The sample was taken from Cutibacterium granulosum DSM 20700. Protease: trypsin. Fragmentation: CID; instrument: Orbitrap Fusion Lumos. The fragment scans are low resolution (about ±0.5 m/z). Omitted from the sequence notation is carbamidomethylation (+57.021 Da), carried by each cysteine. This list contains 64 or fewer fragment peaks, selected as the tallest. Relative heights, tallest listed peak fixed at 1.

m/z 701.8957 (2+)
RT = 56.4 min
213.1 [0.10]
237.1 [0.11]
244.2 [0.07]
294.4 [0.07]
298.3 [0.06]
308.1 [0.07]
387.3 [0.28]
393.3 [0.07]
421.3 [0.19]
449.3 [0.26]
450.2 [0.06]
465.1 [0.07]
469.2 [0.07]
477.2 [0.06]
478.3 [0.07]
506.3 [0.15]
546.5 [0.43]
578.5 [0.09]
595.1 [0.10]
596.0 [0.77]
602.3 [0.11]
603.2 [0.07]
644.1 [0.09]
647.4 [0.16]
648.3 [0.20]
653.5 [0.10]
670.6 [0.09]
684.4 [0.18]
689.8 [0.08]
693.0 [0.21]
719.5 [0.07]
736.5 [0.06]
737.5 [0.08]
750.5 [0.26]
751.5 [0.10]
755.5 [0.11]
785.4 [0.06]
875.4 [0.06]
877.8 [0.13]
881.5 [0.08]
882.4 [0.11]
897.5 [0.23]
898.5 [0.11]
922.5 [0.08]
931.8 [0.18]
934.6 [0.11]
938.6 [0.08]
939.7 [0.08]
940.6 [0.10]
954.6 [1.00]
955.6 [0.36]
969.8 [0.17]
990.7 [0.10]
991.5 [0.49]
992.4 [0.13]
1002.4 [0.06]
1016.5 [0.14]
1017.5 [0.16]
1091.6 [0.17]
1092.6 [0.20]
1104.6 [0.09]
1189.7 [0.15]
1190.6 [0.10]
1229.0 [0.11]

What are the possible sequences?
LVVHGFFTDIVR
Estimated confidence: 0.99
Also possible: none close

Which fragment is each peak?
b2 = 213.1, b3-H2O = 294.4, y3 = 387.3, a4 = 421.3, b4 = 449.3, b4 isotope = 450.2, b5 = 506.3, y9++ = 546.5, y10++ = 596.0, b6 = 653.5, p-H2O++ = 693.0, y6 = 750.5, y6 isotope = 751.5, y7 = 897.5, y7 isotope = 898.5, y8 = 954.6, y8 isotope = 955.6, b9 = 1016.5, y9 = 1091.6, y10 = 1190.6

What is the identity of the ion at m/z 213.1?
Identity of m/z 213.1: b2 - the first 2 residues (LV), charge 1+.

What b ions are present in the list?
b2, b4, b5, b6 and b9.